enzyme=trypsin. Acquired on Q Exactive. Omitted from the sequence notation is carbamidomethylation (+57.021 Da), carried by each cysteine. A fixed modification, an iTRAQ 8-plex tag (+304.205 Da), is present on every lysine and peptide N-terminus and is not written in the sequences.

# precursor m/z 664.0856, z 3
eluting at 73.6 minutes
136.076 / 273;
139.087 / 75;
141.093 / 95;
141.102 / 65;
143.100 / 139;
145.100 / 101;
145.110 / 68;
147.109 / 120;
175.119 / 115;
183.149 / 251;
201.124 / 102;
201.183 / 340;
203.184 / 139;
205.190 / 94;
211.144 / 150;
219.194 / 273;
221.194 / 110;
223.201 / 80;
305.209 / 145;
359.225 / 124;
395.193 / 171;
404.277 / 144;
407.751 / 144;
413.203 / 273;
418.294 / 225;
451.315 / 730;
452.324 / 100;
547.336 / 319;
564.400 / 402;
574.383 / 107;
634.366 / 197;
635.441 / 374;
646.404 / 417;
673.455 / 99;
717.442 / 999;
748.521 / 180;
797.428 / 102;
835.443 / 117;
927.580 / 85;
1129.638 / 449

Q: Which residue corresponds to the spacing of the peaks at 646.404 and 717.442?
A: Gap: 71.038 | Match: alanine (A) | Residue mass: 71.037

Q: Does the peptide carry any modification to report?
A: None.

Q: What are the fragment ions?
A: y1 451.315, y2 564.400, y3 635.441, y4 748.521, b1 418.294, b2 547.336, b3 646.404, b4 717.442, b6 927.580, b8 1129.638, internal PI-CO 183.149, internal IS 201.124, internal PI 211.144, internal PISD 413.203, intact tag 305.209

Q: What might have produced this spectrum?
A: LEVAPISDIIAIK, probability 0.99

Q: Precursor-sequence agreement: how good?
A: The mass error is +0.7 ppm, as the calculated m/z is 664.0851.

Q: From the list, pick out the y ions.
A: y1, y2, y3 and y4.

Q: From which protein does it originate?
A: Electron transfer flavoprotein subunit alpha, mitochondrial (ETFA, P13804), residues 127 to 139.